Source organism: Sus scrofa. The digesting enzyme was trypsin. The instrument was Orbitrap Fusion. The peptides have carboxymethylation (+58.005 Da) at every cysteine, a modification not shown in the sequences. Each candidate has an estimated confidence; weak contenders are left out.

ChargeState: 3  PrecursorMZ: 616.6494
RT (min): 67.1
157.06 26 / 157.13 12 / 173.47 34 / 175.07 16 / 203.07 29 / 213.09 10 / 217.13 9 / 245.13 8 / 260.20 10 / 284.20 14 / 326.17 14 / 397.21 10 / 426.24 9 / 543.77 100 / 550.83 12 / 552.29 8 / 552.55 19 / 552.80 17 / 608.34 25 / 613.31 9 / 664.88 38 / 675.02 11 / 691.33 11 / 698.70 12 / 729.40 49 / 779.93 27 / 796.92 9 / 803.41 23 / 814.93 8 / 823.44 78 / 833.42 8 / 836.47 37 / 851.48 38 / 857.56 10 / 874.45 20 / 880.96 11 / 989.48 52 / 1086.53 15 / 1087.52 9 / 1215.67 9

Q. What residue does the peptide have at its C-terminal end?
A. The residue is lysine (K).

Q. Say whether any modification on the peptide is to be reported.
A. Modifications to report: none.

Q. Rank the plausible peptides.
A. SDSTEIDQDTINRIIK
Confidence: 99%
Alternative assignments: none

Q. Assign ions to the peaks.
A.
- a2, 175.07
- b2, 203.07
- y2, 260.20
- y9²⁺, 550.83
- y10²⁺, 608.34
- y11²⁺, 664.88
- y12²⁺, 729.40
- y13²⁺, 779.93
- y14-NH3²⁺, 814.93
- y14²⁺, 823.44
- y7, 857.56
- y15²⁺, 880.96
- y10, 1215.67

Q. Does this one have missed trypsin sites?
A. Missed cleavages: 1; C-terminal to R13.